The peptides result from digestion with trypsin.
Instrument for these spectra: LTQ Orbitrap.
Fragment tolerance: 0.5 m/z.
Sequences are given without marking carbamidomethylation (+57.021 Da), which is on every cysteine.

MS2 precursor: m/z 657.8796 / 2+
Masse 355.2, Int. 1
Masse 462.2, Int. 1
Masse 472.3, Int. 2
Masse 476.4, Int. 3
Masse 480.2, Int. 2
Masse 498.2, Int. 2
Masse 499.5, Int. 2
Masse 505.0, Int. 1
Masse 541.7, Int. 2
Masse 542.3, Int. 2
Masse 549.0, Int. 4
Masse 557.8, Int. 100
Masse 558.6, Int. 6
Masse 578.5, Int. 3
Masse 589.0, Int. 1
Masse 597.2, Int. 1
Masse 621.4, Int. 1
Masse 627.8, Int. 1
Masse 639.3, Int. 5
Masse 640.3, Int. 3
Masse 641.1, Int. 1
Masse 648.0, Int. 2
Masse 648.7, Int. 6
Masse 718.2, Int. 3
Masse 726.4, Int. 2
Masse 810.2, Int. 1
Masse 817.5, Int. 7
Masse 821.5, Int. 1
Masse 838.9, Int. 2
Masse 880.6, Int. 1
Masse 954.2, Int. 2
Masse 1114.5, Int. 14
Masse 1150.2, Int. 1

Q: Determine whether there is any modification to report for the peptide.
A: Modifications to report: none.

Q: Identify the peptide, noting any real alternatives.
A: SIPSIVELDTLK (99%)

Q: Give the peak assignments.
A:
- 480.2: b(5)-H2O
- 498.2: b(5)
- 557.8: y(10)++
- 648.7: precursor-H2O++
- 718.2: y(6)
- 817.5: y(7)
- 954.2: b(9)
- 1114.5: y(10)

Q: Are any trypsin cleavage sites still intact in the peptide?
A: No missed sites.

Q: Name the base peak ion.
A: Peak m/z 557.8 -> y(10)++: the last 10 residues (PSIVELDTLK), charge 2+.